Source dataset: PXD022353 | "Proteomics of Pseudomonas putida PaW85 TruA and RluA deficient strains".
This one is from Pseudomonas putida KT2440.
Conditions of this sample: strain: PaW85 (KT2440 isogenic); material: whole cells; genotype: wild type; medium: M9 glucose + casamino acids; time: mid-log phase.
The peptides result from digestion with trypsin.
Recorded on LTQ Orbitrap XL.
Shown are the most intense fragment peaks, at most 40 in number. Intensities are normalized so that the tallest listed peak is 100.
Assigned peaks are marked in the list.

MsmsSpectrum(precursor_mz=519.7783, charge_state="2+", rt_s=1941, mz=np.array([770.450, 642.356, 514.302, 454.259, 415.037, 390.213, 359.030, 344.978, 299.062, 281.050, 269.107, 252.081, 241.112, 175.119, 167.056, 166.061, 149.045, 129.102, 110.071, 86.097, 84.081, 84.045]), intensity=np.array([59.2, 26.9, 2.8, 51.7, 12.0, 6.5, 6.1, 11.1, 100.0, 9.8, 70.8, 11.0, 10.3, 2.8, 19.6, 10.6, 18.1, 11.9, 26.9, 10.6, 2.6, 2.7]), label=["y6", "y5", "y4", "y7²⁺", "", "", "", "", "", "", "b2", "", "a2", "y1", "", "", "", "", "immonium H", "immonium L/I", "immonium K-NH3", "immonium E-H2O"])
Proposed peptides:
1. MHKQELPR [secure, 99%]
Mods: none
Formula: C44H75N15O12S
Error: -1.9 ppm
Explained intensity: 55%
Backbone bonds with an ion: 5 of 7
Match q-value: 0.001
From protein: Na(+)/H(+) antiporter NhaA 2 (nhaA2, Q88FW9)
Residues: 1-8
Organism: Pseudomonas putida
Measured neutral mass: 1037.542 Da